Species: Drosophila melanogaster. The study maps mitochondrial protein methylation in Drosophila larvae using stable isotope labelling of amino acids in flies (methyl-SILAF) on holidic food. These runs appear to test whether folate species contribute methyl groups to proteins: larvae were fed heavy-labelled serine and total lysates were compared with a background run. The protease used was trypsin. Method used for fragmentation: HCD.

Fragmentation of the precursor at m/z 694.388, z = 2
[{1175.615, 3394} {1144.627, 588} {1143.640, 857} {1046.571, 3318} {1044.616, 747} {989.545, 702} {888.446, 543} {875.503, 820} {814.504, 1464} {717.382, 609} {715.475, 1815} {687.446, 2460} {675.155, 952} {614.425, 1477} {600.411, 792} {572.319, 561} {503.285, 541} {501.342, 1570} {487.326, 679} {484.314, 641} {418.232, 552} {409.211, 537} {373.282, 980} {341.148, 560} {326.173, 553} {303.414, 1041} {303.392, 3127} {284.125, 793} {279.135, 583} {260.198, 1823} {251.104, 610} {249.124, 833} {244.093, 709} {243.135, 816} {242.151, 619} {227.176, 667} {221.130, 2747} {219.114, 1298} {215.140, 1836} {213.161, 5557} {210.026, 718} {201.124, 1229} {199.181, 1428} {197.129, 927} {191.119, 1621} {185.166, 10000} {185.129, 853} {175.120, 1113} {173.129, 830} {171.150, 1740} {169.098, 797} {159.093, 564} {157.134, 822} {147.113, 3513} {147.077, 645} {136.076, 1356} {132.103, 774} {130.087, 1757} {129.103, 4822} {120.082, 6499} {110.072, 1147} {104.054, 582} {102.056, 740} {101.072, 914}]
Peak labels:
- y1 +K, 147.113
- y2 +L, 260.198
- y3 +L, 373.282
- y4 +Q, 501.342
- y5 +L, 614.425
- y6 +T, 715.475
- y7 +C(+57.02), 875.503
- y8 +N, 989.545
- y9 +G, 1046.571
- y10 +E, 1175.615
- b2 +VL, 213.161
- y1-H2O, 129.103
- y1-NH3, 130.087
- y4-NH3, 484.314
- a2, 185.166
- immonium Q, 101.072
- immonium E, 102.056
Sequence: VLEGNC(+57.02)TLQLLK
Confidence: 99%
Chemical formula: C60H106N16O19S
Calculated monoisotopic mass: 1386.7541 Da
Intensity explained: 46%
Backbone bonds with an ion: 10 of 11
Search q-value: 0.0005